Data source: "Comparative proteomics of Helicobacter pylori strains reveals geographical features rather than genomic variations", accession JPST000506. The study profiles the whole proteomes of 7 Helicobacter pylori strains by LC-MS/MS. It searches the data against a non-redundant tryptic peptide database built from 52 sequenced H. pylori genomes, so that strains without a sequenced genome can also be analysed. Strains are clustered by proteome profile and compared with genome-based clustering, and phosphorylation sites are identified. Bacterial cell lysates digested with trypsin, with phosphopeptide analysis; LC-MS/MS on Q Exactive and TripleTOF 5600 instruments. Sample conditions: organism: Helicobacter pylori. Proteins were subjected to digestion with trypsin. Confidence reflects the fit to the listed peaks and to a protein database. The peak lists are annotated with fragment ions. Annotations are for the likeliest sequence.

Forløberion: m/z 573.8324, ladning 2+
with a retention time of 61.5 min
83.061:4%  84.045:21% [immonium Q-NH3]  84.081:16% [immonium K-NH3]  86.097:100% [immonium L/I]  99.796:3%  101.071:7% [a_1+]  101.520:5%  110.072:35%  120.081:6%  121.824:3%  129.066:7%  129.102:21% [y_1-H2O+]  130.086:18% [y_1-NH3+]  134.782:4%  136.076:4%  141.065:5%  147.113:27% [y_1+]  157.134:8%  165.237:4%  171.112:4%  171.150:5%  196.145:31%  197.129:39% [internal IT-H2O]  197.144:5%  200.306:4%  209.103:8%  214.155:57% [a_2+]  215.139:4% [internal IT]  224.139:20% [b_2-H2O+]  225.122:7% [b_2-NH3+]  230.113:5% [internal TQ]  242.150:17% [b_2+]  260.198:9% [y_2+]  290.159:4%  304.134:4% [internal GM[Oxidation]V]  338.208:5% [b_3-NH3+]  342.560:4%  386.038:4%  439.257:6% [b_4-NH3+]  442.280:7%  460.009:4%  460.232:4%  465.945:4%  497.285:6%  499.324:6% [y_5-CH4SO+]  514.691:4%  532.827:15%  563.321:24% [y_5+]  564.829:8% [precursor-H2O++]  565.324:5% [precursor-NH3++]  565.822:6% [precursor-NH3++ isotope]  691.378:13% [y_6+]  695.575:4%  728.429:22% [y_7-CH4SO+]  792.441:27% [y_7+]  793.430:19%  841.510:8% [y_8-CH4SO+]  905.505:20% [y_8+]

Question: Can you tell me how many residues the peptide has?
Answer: Its length is 10 residues.

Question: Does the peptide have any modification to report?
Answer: Yes. Mods: oxidation on M7.

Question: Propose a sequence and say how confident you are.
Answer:
- QLITQGM[Oxidation]VLK	99%

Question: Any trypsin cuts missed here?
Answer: The peptide contains none.

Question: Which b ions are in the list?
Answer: b2.

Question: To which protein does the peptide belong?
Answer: Leucine--tRNA ligase (leuS, P56457, Helicobacter pylori), residues 559 to 568.